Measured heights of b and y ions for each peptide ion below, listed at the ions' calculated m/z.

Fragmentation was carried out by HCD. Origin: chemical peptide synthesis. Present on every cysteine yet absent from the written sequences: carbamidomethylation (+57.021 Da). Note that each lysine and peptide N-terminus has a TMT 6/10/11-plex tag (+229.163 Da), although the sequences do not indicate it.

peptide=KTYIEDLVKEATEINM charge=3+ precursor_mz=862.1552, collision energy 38
* 1321.777/7 b7
* 1218.204/9 b15^2
* 1208.693/13 b6
* 1161.182/11 b14^2
* 1104.640/41 b13^2
* 1040.119/14 b12^2
* 989.595/14 b11^2
* 954.076/14 b10^2
* 889.555/20 b9^2
* 710.926/19 b8^2
* 661.392/28 b7^2
* 604.850/100 b6^2
* 587.428/7 b1
* 547.337/25 b5^2
* 482.815/22 b4^2
* 426.273/28 b3^2
* 294.218/6 b1^2
* 264.101/19 y2
* 150.058/5 y1

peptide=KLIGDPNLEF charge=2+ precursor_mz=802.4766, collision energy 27
* 1309.824/2 b8
* 1196.740/3 b7
* 985.645/29 b5
* 870.618/2 b4
* 813.596/5 b3
* 791.357/1 y7
* 719.937/91 b9^2
* 700.512/3 b2
* 655.416/50 b8^2
* 619.309/24 y5
* 598.874/29 b7^2
* 587.428/3 b1
* 541.852/2 b6^2
* 493.326/100 b5^2
* 295.129/1 y2
* 166.086/1 y1

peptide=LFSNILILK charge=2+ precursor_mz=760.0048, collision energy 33
* 1176.755/83 y8
* 1143.734/39 b8
* 1030.650/64 b7
* 1029.687/51 y7
* 942.655/16 y6
* 917.566/75 b6
* 828.612/42 y5
* 804.482/87 b5
* 715.528/65 y4
* 691.398/67 b4
* 602.444/47 y3
* 577.355/21 b3
* 490.323/45 b2
* 489.360/77 y2
* 376.276/91 y1
* 343.254/100 b1

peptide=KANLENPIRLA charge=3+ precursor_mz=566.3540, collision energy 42
* 1128.678/3 b6
* 1110.627/8 y10
* 1039.589/5 y9
* 1014.635/3 b5
* 925.547/5 y8
* 885.592/1 b4
* 812.462/8 y7
* 683.420/20 y6
* 669.911/5 b8^2
* 658.465/1 b2
* 613.369/6 b7^2
* 587.428/4 b1
* 569.377/26 y5
* 564.843/100 b6^2
* 507.821/70 b5^2
* 472.324/5 y4
* 443.300/31 b4^2
* 386.758/76 b3^2
* 359.240/12 y3
* 342.214/15 y6^2
* 329.736/15 b2^2
* 294.218/23 b1^2
* 285.192/3 y5^2
* 203.139/7 y2

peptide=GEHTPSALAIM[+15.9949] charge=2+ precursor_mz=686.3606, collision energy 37
* 1093.584/19 b9
* 1022.547/24 b8
* 909.463/37 b7
* 838.426/10 b6
* 654.341/100 b4
* 553.293/43 b3
* 547.296/10 b9^2
* 511.777/33 b8^2
* 455.235/79 b7^2
* 419.716/41 b6^2
* 416.234/19 b2
* 376.200/3 b5^2
* 350.174/3 y3
* 279.137/31 y2
* 166.053/68 y1

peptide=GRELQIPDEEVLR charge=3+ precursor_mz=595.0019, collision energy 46
* 1396.727/2 b10
* 1340.706/2 y11
* 1267.684/3 b9
* 1211.663/6 y10
* 1138.642/8 b8
* 1098.579/3 y9
* 970.520/7 y8
* 926.562/7 b6
* 857.436/65 y7
* 813.478/30 b5
* 804.943/1 b12^2
* 760.384/30 y6
* 698.867/12 b10^2
* 685.419/26 b4
* 645.357/64 y5
* 634.346/23 b9^2
* 572.335/7 b3
* 569.825/71 b8^2
* 516.314/22 y4
* 512.311/9 b7^2
* 463.785/16 b6^2
* 443.293/6 b2
* 429.222/3 y7^2
* 407.243/62 b5^2
* 387.271/27 y3
* 343.213/15 b4^2
* 288.203/13 y2
* 287.192/3 b1
* 286.671/29 b3^2
* 222.150/25 b2^2
* 175.119/100 y1

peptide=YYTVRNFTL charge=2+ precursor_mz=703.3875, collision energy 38
* 1013.541/69 y8
* 912.514/12 b5
* 850.478/36 y7
* 756.413/67 b4
* 749.430/17 y6
* 657.345/100 b3
* 650.362/15 y5
* 637.840/46 b8^2
* 587.316/24 b7^2
* 556.297/44 b2
* 513.782/33 b6^2
* 456.761/75 b5^2
* 393.234/70 b1
* 233.150/41 y2
* 132.102/17 y1

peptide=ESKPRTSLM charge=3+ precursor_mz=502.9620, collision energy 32
* 704.376/33 y6
* 679.414/33 b8^2
* 574.837/67 y8^2
* 402.255/100 b3^2
* 150.058/67 y1